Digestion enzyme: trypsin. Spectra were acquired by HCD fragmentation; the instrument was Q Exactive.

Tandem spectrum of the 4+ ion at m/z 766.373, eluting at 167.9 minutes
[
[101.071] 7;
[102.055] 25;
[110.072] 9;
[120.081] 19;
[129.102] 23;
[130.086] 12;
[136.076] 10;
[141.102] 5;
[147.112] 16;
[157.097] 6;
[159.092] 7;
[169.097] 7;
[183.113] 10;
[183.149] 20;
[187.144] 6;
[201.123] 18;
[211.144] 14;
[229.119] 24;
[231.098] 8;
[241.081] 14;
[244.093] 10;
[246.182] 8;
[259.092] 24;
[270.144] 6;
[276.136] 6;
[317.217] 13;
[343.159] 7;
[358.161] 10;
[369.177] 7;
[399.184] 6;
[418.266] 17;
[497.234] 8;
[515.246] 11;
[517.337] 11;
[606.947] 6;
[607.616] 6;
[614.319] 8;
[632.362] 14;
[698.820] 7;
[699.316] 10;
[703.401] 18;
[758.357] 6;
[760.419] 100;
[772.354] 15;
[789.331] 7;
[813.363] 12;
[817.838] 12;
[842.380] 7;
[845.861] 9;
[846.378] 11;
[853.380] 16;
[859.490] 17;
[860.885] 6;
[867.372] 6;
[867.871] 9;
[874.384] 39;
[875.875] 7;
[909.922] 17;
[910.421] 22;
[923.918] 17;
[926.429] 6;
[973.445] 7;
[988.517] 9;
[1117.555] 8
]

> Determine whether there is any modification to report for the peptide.
Yes, record oxidation on M15.

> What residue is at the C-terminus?
Lysine, symbol K.

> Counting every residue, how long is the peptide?
It contains 29 residues.

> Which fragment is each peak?
147.112 → y1
246.182 → y2
317.217 → y3
418.266 → y4
517.337 → y5
632.362 → y6
703.401 → y7
760.419 → y8
859.490 → y9
988.517 → y10
211.144 → b2
813.363 → b8
698.820 → b13²⁺
772.354 → b14²⁺
845.861 → b15²⁺
874.384 → b16²⁺
923.918 → b17²⁺
973.445 → b18²⁺
129.102 → y1-H2O
130.086 → y1-NH3
201.123 → y4-NH3²⁺
183.149 → a2
141.102 → int PA-CO
157.097 → int GV
169.097 → int PA
229.119 → int DI
231.098 → int TE
241.081 → int EE-H2O
244.093 → int GAD
259.092 → int EE
270.144 → int PAT
343.159 → int VGAD
358.161 → int VEE
399.184 → int PATE
102.055 → imm E
110.072 → imm H
120.081 → imm F
699.316 → b13²⁺ isotope

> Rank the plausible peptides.
IPATEEGDIFGHEFM[Oxidation]GVVEEVGADVTAVK
Confidence in the match: very strong, 99%